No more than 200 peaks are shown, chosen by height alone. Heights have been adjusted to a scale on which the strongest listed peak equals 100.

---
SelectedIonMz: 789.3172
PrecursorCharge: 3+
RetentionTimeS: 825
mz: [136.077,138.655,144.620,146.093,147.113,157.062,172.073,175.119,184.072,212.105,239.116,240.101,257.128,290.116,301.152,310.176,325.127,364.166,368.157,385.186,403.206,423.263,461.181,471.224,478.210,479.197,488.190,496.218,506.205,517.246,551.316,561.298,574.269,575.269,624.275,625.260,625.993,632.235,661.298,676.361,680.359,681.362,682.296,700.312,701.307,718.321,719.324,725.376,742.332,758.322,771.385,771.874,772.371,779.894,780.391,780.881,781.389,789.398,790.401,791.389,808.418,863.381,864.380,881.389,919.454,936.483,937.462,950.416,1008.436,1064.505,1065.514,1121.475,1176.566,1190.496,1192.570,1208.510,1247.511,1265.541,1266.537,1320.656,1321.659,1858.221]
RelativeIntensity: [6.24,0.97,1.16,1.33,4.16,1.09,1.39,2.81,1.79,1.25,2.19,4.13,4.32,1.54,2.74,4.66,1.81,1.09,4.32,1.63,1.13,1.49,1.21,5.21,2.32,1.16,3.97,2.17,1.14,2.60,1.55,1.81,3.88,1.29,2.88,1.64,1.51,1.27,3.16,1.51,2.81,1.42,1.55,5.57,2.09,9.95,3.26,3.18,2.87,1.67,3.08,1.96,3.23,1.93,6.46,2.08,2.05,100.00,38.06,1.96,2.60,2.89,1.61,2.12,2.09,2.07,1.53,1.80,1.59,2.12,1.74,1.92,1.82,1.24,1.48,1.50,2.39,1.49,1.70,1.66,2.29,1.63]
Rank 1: GGGGGGYGSGGSSYGSGGGS(-18.01)YGSGGGGGGGR - 35%
Peaks accounted for: [(718.321, "y10"), (136.077, "imm. Y"), (700.312, "y10-H2O"), (488.190, "b7-H2O"), (574.269, "y8"), (719.324, "y10 iso1"), (661.298, "y9"), (863.381, "y11-H2O"), (624.275, "y17-H2O²⁺"), (175.119, "y1"), (517.246, "y7"), (1247.511, "y17-H2O"), (881.389, "y11"), (701.307, "y10-NH3"), (1121.475, "y15"), (325.127, "b6-H2O"), (950.416, "y12"), (184.072, "internal GGS(-18.01)"), (1266.537, "y17 iso1"), (758.322, "y19²⁺"), (864.380, "y11-H2O iso1"), (290.116, "internal GS(-18.01)Y"), (1208.510, "y16"), (1265.541, "y17"), (172.073, "b3"), (575.269, "y8 iso1"), (632.235, "b9-H2O"), (1190.496, "y16-H2O"), (506.205, "b7"), (403.206, "y5")]

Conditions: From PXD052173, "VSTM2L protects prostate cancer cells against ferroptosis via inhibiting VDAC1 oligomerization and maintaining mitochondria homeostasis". Source species: Homo sapiens. Sample conditions: strain: LNCaP; material: cells; health: prostate cancer; genotype: overexpression of Flag-VDAC1; treatment: anti-Flag pull-down of VDAC1; extract: anti-Flag immunoprecipitate, gel bands. Proteins were subjected to digestion with trypsin. Fragment spectra were generated by HCD and measured on Q Exactive HF.